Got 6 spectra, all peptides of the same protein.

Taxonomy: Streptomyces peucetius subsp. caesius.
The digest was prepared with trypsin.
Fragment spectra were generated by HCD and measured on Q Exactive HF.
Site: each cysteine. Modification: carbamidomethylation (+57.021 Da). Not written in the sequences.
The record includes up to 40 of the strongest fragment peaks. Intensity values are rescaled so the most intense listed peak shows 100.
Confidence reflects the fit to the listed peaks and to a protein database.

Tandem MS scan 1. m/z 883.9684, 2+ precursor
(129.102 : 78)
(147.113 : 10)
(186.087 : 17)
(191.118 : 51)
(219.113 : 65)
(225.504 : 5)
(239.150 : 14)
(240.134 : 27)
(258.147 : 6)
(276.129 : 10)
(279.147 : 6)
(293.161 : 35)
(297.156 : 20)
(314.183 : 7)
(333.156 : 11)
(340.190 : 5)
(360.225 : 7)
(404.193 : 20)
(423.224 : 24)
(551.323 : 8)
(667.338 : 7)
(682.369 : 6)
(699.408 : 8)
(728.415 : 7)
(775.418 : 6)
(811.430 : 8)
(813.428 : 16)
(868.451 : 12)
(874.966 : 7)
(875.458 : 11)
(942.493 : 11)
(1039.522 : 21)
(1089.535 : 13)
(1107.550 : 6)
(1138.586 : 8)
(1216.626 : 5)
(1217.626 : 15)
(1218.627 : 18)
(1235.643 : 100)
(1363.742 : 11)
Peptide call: AFGQKPVGNGPYKFEK
Confidence: 0.99
Interpreted peaks: y1-H2O+ (129.102), y1+ (147.113), internal-GQ (186.087), a2+ (191.118), b2+ (219.113), y2-H2O+ (258.147), b3+ (276.129), internal-GQK (314.183), internal-FGQ (333.156), b4+ (404.193), y3+ (423.224), y4+ (551.323), y12++ (682.369), b7+ (728.415), y6+ (811.430), y7+ (868.451), parent-H2O++ (874.966), parent-NH3++ (875.458), y9+ (1039.522), y10+ (1138.586), b12+ (1216.626), y11-H2O+ (1217.626), y11-NH3+ (1218.627), y11+ (1235.643), y12+ (1363.742)

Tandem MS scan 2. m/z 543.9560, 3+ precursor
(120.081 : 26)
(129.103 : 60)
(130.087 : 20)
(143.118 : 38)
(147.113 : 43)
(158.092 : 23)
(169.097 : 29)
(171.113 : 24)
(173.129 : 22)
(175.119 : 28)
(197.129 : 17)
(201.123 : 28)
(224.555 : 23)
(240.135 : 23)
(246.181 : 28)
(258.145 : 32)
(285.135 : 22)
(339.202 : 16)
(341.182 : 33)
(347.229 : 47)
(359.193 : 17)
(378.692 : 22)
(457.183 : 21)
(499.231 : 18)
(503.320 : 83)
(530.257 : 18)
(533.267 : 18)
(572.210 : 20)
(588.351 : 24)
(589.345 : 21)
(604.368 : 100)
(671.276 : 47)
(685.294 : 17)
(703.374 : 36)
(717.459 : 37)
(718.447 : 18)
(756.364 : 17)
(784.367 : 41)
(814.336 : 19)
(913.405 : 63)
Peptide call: VDFHGDLELTGVTVK
Confidence: 0.99
Interpreted peaks: immonium F (120.081), y1-H2O+ (129.103), y1-NH3+ (130.087), y1+ (147.113), internal-VT-CO (173.129), internal-VT (201.123), internal-TGV-H2O (240.135), y2+ (246.181), internal-TGV (258.145), internal-FH (285.135), y3+ (347.229), internal-TGVT (359.193), internal-DFHG (457.183), b4+ (499.231), y5+ (503.320), y6+ (604.368), b6+ (671.276), y7+ (717.459), a7+ (756.364), b7+ (784.367), b8+ (913.405)

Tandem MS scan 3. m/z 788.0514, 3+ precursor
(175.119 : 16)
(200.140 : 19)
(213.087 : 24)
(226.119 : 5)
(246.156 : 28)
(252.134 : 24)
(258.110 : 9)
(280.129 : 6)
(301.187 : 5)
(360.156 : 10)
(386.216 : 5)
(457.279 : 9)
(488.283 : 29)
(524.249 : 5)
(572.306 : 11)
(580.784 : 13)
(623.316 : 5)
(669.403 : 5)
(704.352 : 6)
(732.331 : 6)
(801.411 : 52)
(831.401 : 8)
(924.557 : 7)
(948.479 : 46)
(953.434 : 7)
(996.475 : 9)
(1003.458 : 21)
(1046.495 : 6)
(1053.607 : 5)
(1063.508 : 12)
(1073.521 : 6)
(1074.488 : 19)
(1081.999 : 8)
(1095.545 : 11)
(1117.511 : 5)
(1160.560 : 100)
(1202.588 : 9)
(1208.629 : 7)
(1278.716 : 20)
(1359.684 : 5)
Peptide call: KATGVDCVGDAKPDFPTDLEAR
Confidence: 0.99
Interpreted peaks: y1+ (175.119), b2+ (200.140), internal-PD (213.087), y2+ (246.156), b3+ (301.187), internal-PDF (360.156), b5+ (457.279), y4+ (488.283), b6+ (572.306), y10++ (580.784), y6+ (704.352), b7+ (732.331), y7+ (801.411), b8+ (831.401), y8+ (948.479), y17++ (953.434), b10+ (1003.458), y9-NH3+ (1046.495), y9+ (1063.508), b11+ (1074.488), y20++ (1081.999), y21++ (1117.511), y10+ (1160.560), b12+ (1202.588), y12+ (1359.684)

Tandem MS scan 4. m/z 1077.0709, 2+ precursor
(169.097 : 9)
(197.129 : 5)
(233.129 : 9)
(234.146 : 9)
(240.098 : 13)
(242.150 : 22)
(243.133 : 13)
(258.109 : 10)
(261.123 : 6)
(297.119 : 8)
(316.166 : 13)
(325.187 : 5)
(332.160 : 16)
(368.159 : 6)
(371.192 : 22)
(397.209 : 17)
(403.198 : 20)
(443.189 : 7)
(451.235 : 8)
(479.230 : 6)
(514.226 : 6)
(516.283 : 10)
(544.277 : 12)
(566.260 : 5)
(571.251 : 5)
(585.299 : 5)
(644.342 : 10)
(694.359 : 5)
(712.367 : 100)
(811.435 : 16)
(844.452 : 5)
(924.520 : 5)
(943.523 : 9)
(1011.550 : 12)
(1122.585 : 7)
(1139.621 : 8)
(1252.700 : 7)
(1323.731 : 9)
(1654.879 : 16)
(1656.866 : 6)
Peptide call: GAIEQPYAAIQSLVPAFYSK
Confidence: 0.99
Interpreted peaks: internal-PA (169.097), internal-VP (197.129), internal-PY-CO (233.129), y2+ (234.146), internal-EQ-H2O (240.098), b3+ (242.150), internal-IE (243.133), internal-EQ (258.109), internal-PY (261.123), internal-PAF (316.166), internal-PYA (332.160), b4+ (371.192), y3+ (397.209), internal-PYAA (403.198), internal-PAFY (479.230), internal-PYAAI (516.283), y4+ (544.277), internal-PAFYS (566.260), internal-PYAAIQ (644.342), y6-H2O+ (694.359), y6+ (712.367), y7+ (811.435), y8+ (924.520), y9+ (1011.550), y10-NH3+ (1122.585), y10+ (1139.621), y11+ (1252.700), y12+ (1323.731), y15+ (1654.879)

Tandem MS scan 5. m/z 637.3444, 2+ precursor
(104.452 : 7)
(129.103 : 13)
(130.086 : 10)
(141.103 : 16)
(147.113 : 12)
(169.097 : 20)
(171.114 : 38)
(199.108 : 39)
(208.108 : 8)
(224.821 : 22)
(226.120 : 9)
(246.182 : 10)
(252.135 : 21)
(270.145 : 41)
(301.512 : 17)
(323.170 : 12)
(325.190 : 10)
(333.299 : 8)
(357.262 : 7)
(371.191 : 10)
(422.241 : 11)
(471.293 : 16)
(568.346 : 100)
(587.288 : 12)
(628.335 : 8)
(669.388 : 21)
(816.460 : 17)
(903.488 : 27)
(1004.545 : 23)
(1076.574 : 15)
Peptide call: TPATSFTPPQVK
Confidence: 0.99
Interpreted peaks: y1-H2O+ (129.103), y1-NH3+ (130.086), internal-PA-CO (141.103), y1+ (147.113), internal-PA (169.097), a2+ (171.114), b2+ (199.108), internal-PQ (226.120), y2+ (246.182), b3-H2O+ (252.135), b3+ (270.145), internal-PPQ (323.170), b4+ (371.191), internal-PPQV (422.241), y4+ (471.293), y5+ (568.346), b6-H2O+ (587.288), parent-H2O++ (628.335), y6+ (669.388), y7+ (816.460), y8+ (903.488), y9+ (1004.545)

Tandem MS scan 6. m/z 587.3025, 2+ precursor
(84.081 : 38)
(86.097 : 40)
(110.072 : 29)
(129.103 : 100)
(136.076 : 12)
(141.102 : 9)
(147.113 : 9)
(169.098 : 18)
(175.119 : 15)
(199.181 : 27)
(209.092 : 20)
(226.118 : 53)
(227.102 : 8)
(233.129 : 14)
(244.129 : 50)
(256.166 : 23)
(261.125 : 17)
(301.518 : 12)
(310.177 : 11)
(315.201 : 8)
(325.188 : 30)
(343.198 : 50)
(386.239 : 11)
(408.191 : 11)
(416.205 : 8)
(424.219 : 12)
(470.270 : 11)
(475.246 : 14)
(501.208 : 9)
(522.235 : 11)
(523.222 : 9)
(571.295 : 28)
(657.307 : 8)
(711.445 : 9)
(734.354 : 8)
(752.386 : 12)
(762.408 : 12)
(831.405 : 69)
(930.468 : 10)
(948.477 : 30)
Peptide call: DKVPYFNYK
Confidence: 0.99
Interpreted peaks: immonium K-NH3 (84.081), y1-H2O+ (129.103), immonium Y (136.076), y1+ (147.113), b2-H2O+ (226.118), b2-NH3+ (227.102), internal-PY-CO (233.129), b2+ (244.129), internal-PY (261.125), y2+ (310.177), a3+ (315.201), b3-H2O+ (325.188), b3+ (343.198), internal-PYF (408.191), y6++ (416.205), y3+ (424.219), internal-PYFN (522.235), y5+ (734.354), y6+ (831.405), y7+ (930.468)

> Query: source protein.
ABC transporter substrate-binding protein (OGH68_23870, A0ABY6IDD0).

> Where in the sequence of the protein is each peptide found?
DKVPYFNYK (179-187), AFGQKPVGNGPYKFEK (206-221), GAIEQPYAAIQSLVPAFYSK (288-307), TPATSFTPPQVK (339-350), KATGVDCVGDAKPDFPTDLEAR (405-426), VDFHGDLELTGVTVK (524-538).

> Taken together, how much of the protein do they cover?
Of 538 residues, they cover 94 (17%).